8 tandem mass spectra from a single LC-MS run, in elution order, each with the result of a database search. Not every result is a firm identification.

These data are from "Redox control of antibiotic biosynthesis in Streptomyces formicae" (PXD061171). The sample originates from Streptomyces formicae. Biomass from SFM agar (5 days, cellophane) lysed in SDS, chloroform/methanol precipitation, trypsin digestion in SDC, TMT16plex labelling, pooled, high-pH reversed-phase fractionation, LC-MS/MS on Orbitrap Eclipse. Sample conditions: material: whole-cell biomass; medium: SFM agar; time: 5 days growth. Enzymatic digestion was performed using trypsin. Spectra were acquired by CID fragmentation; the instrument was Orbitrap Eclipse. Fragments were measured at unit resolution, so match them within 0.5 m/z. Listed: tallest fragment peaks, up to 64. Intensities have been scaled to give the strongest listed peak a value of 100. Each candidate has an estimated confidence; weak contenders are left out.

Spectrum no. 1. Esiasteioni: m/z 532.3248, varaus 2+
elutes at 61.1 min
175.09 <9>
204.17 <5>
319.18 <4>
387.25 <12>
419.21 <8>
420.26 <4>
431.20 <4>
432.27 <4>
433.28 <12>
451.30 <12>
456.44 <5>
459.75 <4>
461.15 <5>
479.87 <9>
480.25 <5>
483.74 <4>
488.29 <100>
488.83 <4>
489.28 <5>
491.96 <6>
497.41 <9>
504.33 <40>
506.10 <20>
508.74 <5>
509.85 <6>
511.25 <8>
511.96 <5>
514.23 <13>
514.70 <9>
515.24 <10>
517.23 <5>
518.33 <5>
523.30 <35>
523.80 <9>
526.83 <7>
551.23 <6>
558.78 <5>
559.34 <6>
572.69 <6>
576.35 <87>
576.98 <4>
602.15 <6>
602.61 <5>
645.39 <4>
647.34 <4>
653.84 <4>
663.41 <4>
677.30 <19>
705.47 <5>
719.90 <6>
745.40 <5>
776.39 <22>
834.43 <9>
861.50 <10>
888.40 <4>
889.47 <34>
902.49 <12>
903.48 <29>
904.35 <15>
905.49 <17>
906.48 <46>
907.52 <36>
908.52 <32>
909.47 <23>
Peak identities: 175.09: y(1), 433.28: a(2), 461.15: b(2), 488.29: y(4), 523.30: prec-H2O²⁺, 576.35: b(3), 645.39: b(4)-H2O, 663.41: b(4), 776.39: b(5), 861.50: a(6), 889.47: b(6)
Best match: (tmtpro)-GVDSLIR [weak]

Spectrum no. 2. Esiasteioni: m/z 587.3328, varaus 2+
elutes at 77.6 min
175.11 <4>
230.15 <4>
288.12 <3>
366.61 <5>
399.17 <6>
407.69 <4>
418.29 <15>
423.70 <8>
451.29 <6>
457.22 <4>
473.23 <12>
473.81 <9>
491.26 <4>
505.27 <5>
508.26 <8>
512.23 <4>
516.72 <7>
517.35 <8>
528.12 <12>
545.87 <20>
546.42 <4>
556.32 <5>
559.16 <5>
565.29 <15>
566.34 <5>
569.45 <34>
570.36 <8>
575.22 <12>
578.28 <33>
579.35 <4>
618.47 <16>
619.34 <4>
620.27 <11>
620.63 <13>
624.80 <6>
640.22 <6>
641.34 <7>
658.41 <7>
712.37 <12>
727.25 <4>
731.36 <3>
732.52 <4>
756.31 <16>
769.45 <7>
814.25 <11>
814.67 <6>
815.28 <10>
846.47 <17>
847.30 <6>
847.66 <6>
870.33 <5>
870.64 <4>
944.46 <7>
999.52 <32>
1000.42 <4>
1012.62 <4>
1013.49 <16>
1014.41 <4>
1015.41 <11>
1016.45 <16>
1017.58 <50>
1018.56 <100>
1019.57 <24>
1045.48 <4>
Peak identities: nothing assigned
Best match: no confident match

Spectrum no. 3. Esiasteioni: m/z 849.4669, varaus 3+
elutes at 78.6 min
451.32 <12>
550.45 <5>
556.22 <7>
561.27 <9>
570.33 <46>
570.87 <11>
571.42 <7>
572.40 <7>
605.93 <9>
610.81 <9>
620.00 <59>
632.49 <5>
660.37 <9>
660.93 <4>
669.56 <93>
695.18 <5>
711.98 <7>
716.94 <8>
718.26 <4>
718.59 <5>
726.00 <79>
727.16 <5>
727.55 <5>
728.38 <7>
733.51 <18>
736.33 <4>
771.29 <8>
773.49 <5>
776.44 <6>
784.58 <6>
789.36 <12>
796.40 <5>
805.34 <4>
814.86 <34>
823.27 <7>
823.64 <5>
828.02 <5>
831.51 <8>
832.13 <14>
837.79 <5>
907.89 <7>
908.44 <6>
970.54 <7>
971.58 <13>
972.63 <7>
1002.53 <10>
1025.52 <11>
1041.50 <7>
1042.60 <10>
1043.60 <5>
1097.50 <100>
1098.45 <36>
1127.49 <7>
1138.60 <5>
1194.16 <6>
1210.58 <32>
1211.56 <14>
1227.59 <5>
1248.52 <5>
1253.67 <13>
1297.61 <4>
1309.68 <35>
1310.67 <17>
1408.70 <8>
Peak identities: nothing assigned
Best match: unknown

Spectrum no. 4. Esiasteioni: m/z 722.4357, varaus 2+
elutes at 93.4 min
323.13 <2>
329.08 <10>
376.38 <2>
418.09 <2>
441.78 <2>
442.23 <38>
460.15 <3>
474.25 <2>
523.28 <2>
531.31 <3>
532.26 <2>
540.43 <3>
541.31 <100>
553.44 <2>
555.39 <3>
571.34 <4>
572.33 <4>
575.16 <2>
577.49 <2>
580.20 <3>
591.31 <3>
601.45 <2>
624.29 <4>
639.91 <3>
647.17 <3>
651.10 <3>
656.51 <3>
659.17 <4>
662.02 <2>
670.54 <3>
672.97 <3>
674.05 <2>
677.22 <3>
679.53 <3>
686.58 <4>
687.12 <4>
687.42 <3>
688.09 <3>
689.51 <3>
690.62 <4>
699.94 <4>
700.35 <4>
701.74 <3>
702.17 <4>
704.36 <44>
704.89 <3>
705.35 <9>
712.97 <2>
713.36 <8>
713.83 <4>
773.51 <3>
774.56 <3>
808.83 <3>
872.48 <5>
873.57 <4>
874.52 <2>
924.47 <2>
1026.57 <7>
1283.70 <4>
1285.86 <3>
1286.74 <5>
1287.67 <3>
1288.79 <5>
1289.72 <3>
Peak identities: nothing assigned
Best match: not identified

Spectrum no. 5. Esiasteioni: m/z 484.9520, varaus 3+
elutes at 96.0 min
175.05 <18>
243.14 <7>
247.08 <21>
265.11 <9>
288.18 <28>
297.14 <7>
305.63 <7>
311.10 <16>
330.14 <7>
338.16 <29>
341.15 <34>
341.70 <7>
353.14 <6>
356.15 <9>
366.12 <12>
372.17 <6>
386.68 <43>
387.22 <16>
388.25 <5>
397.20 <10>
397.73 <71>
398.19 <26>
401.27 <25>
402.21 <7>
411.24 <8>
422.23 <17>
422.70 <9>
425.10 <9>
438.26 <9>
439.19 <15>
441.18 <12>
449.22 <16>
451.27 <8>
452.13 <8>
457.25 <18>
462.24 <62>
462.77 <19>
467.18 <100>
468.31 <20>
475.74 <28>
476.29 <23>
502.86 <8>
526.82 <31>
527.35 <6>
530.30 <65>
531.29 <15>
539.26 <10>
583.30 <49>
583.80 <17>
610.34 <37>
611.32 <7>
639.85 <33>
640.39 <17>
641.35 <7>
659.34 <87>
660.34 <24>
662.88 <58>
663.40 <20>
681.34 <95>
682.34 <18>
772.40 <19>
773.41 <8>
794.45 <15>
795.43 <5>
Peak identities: 175.05: y(1), 305.63: b(3)²⁺, 330.14: y(5)²⁺, 341.15: b(4)²⁺, 386.68: y(6)²⁺, 397.73: b(5)²⁺, 422.23: y(7)²⁺, 462.24: b(6)²⁺, 530.30: y(4), 531.29: y(4) M+1, 539.26: y(9)²⁺, 610.34: b(3), 611.32: b(3) M+1, 639.85: b(9)²⁺, 659.34: y(5), 660.34: y(5) M+1, 663.40: b(4)-H2O, 681.34: b(4), 682.34: b(4) M+1, 772.40: y(6), 773.41: y(6) M+1, 794.45: b(5), 795.43: b(5) M+1
Best match: (tmtpro)-AHPALEQARR [moderate]; (tmtpro)-APHALEQARR [very weak]

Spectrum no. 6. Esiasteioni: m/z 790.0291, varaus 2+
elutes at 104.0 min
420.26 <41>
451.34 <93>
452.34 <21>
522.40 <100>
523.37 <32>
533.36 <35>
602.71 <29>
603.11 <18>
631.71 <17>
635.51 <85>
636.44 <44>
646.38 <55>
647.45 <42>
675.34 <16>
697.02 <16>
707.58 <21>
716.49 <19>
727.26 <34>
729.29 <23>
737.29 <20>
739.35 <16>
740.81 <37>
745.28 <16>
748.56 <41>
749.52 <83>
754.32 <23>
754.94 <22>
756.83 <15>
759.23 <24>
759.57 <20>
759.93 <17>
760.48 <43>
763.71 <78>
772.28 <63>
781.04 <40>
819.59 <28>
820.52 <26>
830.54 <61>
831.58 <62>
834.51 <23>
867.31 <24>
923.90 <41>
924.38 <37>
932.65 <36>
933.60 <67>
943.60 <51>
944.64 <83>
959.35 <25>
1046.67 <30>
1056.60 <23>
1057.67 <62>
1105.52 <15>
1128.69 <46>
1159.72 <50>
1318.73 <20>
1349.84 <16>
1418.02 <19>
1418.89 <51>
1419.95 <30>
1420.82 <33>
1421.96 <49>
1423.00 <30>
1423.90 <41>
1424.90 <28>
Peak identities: nothing assigned
Best match: no reliable match

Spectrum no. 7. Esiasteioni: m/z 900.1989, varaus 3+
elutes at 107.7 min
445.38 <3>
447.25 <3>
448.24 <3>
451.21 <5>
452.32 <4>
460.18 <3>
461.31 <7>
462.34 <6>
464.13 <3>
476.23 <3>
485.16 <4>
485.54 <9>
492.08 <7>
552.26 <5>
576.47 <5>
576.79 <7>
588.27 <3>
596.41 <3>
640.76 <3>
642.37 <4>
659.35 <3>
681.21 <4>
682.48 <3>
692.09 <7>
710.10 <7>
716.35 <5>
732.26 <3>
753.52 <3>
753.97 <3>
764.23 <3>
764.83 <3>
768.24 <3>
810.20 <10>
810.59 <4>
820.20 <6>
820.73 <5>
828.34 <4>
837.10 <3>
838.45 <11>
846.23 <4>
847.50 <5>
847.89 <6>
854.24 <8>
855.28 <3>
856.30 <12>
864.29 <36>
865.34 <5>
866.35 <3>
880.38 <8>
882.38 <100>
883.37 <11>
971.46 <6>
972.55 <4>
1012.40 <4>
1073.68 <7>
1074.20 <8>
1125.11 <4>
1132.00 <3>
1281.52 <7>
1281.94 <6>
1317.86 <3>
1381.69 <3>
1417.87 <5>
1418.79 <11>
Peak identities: 447.25: a(2), 451.21: y(1), 485.54: b(7)²⁺, 552.26: y(2), 588.27: b(3), 856.30: y(12)-H2O²⁺ or y(12)-NH3²⁺, 864.29: b(14)²⁺, 971.46: y(5), 972.55: y(5) M+1, 1381.69: y(9), 1417.87: b(11)
Best match: (tmtpro)-VALPQVGSLFTPLVQQYTK(tmtpro) isolated at M+1 [weak]

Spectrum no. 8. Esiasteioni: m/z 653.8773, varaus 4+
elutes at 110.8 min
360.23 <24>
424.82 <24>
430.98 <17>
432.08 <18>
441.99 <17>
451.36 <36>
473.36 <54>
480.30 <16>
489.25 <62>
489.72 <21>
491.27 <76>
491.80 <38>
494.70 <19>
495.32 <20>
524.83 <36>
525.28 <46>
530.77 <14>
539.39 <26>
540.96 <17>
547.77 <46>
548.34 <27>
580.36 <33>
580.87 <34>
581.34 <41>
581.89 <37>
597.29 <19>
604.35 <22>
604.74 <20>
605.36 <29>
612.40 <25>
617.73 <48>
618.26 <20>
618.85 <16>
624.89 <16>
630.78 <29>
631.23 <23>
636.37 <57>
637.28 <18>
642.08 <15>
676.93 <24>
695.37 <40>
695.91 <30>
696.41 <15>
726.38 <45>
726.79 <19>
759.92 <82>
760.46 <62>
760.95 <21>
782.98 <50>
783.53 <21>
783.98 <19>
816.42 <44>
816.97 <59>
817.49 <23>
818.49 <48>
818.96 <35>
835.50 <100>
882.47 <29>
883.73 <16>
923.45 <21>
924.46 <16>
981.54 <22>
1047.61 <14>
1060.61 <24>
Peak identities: nothing assigned
Best match: not identified